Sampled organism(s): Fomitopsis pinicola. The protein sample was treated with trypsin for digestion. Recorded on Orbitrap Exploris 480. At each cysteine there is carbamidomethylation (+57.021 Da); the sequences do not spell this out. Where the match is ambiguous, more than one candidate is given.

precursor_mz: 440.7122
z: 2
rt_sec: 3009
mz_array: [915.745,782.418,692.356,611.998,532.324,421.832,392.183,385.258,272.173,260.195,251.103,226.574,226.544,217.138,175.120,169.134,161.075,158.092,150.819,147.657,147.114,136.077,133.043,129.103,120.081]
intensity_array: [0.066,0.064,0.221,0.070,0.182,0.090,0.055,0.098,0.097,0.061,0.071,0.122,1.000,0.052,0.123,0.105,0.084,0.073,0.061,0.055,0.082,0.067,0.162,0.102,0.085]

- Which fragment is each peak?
  692.356 is y5; 532.324 is y4; 133.043 is imm C(cam); 175.120 is y1; 385.258 is y3; 272.173 is y2; 120.081 is imm F; 161.075 is a2; 158.092 is y1-17

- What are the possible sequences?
  GMCFLPR
P(correct): 99%

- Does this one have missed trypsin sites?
  None.